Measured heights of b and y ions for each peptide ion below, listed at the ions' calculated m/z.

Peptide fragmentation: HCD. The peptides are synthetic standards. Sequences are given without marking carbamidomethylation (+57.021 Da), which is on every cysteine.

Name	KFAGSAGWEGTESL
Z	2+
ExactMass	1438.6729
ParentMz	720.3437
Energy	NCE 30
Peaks
- 132.102|310 (y1)
- 219.134|999 (y2)
- 276.171|80 (b2)
- 347.208|120 (b3)
- 348.177|80 (y3)
- 403.203|60 (b8++)
- 404.229|40 (b4)
- 449.224|40 (y4)
- 467.725|80 (b9++)
- 491.261|80 (b5)
- 496.235|40 (b10++)
- 506.246|50 (y5)
- 546.759|60 (b11++)
- 562.298|200 (b6)
- 611.280|40 (b12++)
- 619.320|120 (b7)
- 635.288|80 (y6)
- 654.796|60 (b13++)
- 805.399|410 (b8)
- 821.368|20 (y7)
- 934.442|440 (b9)
- 991.463|220 (b10)
- 1092.511|230 (b11)
- 1221.553|300 (b12)
- 1308.585|50 (b13)

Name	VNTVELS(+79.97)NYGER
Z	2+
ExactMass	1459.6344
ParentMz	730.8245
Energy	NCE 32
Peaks
- 175.119|789 (y1)
- 214.119|999 (b2)
- 304.162|130 (y2)
- 315.166|939 (b3)
- 361.183|370 (y3)
- 524.246|310 (y4)
- 543.277|210 (b5)
- 638.289|310 (y5)
- 805.288|320 (y6)
- 918.372|230 (y7)
- 1047.414|180 (y8)
- 1146.483|220 (y9)
- 1247.530|250 (y10)

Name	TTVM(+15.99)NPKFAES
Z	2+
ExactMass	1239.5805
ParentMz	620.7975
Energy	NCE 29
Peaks
- 106.050|430 (y1)
- 203.103|609 (b2)
- 235.092|320 (y2)
- 302.171|250 (b3)
- 449.206|290 (b4)
- 470.216|160 (y8++)
- 519.750|260 (y9++)
- 581.293|150 (y5)
- 678.346|999 (y6)
- 792.389|629 (y7)
- 935.466|160 (b8)
- 939.424|819 (y8)
- 1006.503|470 (b9)
- 1038.492|619 (y9)
- 1135.545|200 (b10)

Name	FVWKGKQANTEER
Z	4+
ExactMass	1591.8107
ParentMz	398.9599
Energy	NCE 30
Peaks
- 175.119|649 (y1)
- 247.144|190 (b2)
- 267.630|70 (y4++)
- 304.162|999 (y2)
- 387.539|40 (y10+++)
- 433.204|480 (y3)
- 449.565|110 (y11+++)
- 473.269|60 (b8++)
- 482.588|50 (y12+++)
- 488.246|30 (y8++)
- 516.757|150 (y9++)
- 534.252|320 (y4)
- 580.805|290 (y10++)
- 618.340|110 (b5)
- 648.295|80 (y5)
- 673.844|80 (y11++)
- 719.332|70 (y6)
- 847.390|90 (y7)
- 1032.507|40 (y9)

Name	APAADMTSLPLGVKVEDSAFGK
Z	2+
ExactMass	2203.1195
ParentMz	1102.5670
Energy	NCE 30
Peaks
- 147.113|40 (y1)
- 169.097|130 (b2)
- 204.134|150 (y2)
- 240.134|280 (b3)
- 311.171|90 (b4)
- 351.203|210 (y3)
- 422.240|90 (y4)
- 426.198|270 (b5)
- 509.272|210 (y5)
- 557.239|170 (b6)
- 624.299|80 (y6)
- 658.286|80 (b7)
- 673.869|60 (y13++)
- 745.319|90 (b8)
- 753.341|140 (y7)
- 824.451|10 (y16++)
- 852.410|140 (y8)
- 858.403|170 (b9)
- 889.971|60 (y17++)
- 947.485|20 (y18++)
- 980.505|190 (y9)
- 983.004|50 (y19++)
- 1018.522|40 (y20++)
- 1067.048|60 (y21++)
- 1079.573|50 (y10)
- 1136.595|170 (y11)
- 1224.629|20 (b13)
- 1249.679|20 (y12)
- 1346.731|999 (y13)
- 1459.816|80 (y14)
- 1546.848|90 (y15)
- 1647.895|80 (y16)

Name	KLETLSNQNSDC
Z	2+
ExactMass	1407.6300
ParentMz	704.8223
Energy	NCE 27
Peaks
- 179.048|999 (y1)
- 242.186|80 (b2)
- 294.075|679 (y2)
- 371.229|250 (b3)
- 381.107|270 (y3)
- 457.751|30 (b8++)
- 472.277|130 (b4)
- 495.150|190 (y4)
- 514.772|60 (b9++)
- 558.288|110 (b10++)
- 585.361|579 (b5)
- 615.802|80 (b11++)
- 623.209|90 (y5)
- 672.393|230 (b6)
- 737.252|90 (y6)
- 786.436|150 (b7)
- 824.284|210 (y7)
- 914.494|320 (b8)
- 937.368|50 (y8)
- 1028.537|290 (b9)
- 1038.416|60 (y9)
- 1115.569|280 (b10)
- 1167.458|20 (y10)
- 1230.596|450 (b11)

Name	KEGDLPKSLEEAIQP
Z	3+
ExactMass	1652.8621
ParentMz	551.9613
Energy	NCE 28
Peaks
- 116.071|999 (y1)
- 244.129|30 (y2)
- 258.145|30 (b2)
- 430.193|70 (b4)
- 484.774|20 (b9++)
- 543.277|310 (b5)
- 549.295|70 (b10++)
- 613.817|180 (b11++)
- 640.330|140 (b6)
- 649.335|809 (b12++)
- 705.877|360 (b13++)
- 768.425|20 (b7)
- 769.907|230 (b14++)
- 968.541|30 (b9)
- 1097.584|20 (b10)

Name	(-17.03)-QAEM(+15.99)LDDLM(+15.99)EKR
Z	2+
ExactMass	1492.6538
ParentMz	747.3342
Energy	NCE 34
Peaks
- 175.119|440 (y1)
- 183.076|190 (b2)
- 303.214|480 (y2)
- 312.119|759 (b3)
- 404.205|60 (y6++)
- 432.257|210 (y3)
- 459.154|999 (b4)
- 461.719|50 (y7++)
- 518.261|90 (y8++)
- 572.238|70 (b5)
- 579.292|180 (y4)
- 591.778|70 (y9++)
- 656.300|20 (y10++)
- 687.265|70 (b6)
- 692.376|270 (y5)
- 802.292|80 (b7)
- 807.403|340 (y6)
- 915.376|10 (b8)
- 922.430|599 (y7)
- 1035.514|290 (y8)